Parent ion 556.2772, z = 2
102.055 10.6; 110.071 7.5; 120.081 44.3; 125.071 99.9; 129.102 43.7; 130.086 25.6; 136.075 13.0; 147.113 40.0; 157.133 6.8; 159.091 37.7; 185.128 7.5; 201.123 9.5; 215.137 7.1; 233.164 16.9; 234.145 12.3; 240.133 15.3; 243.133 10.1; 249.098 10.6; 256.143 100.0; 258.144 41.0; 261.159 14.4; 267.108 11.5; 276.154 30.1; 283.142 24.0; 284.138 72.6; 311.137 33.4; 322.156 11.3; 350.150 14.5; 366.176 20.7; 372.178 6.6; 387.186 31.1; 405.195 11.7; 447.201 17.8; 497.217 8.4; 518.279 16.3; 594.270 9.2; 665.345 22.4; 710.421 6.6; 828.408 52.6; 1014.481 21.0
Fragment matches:
y1	147.113
y2	276.154
y3	405.195
y4	518.279
y5	665.345
y6	828.408
y7	1014.481
b2	284.138
b3	447.201
b4	594.270
y1-H2O	129.102
y1-NH3	130.086
y2-H2O	258.144
y3-H2O	387.186
a2	256.143
LE-CO internal	215.137
FL-CO internal	233.164
LE internal	243.133
FL internal	261.159
YF-CO internal	283.142
YF internal	311.137
WY-CO internal	322.156
WY internal	350.150
WYF internal	497.217
imm E	102.055
imm F	120.081
imm Y	136.075
imm W	159.091
Match: PWYFLEEK 0.99
Chemical formula: C56H74N10O14
Theoretical neutral mass: 1110.5386 Da
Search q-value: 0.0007

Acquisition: The peptides come from proteins digested with trypsin. Mass spectrometer: Q Exactive. Note that fragments of known charge are reported as if singly charged.